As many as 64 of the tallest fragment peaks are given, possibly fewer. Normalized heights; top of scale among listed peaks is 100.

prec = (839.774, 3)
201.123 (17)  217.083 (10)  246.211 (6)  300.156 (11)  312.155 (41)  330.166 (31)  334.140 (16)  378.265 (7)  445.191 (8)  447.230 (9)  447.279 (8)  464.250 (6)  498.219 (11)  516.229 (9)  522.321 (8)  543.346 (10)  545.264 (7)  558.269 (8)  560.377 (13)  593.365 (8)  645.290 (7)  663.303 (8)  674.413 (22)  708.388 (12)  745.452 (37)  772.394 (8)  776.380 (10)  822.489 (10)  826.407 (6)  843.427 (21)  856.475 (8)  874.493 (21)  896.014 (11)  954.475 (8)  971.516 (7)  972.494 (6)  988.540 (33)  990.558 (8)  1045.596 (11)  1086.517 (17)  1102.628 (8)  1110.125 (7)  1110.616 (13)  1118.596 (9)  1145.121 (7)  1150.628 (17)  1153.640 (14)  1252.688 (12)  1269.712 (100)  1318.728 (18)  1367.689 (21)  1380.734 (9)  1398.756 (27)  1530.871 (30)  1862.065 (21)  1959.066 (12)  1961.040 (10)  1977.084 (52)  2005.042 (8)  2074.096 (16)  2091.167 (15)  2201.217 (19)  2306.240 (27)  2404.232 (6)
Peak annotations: b2 (201.123) | internal SE (217.083) | y2-H2O (246.211) | internal LDA (300.156) | b3-H2O (312.155) | b3 (330.166) | internal DAF (334.140) | y3 (378.265) | internal SELD (445.191) | internal FLK(+4.03)E (522.321) | y4 (545.264) | y5-H3PO4 (560.377) | y6-H3PO4 (674.413) | y7-H3PO4 (745.452) | y6 (772.394) | b7 (776.380) | y15-H3PO4 2+ (822.489) | y7-NH3 (826.407) | y7 (843.427) | y8-H3PO4 (874.493) | y16-H3PO4 2+ (896.014) | y17-H2O 2+ (971.516) | y9-H3PO4 (988.540) | y19-H3PO4 2+ (1045.596) | y9 (1086.517) | b10 (1150.628) | y21-H3PO4 2+ (1153.640) | y12-H3PO4 (1269.712) | b12 (1318.728) | y12 (1367.689) | y13-H3PO4 (1398.756) | y14-H3PO4 (1530.871) | y17-H3PO4 (1862.065) | y18-H3PO4 (1977.084) | y21-H3PO4 (2306.240) | y21 (2404.232)
Top hit: ISELDAFLK(+4.03)EPALNEANLS(+79.97)NLK(+4.03) 99%
PTMs: a SILAC label on K9, phosphorylation on S19 and a SILAC label on K22; Formula: C108H170[2H]8N27O39P; Monoisotopic mass: 2516.3015 Da; Bonds covered: 11 of 21; Protein: Proteasome activator complex subunit 1 (PSME1, Q06323); Precursor neutral mass: 2516.300 Da; Stretches of unproven order: L4-F7, L8-E10, P11-A12, N14-E15, N17-L18, N20-K22

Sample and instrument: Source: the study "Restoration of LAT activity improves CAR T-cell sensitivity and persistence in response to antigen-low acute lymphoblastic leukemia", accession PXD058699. Sample origin: Homo sapiens. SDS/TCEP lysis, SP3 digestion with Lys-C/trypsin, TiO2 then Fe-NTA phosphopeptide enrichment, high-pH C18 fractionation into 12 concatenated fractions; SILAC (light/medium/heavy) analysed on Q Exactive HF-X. Digest: trypsin. The instrument used was Q Exactive HF-X. Multiply charged fragments may be listed at their singly charged m/z, since the data were charge-deconvoluted.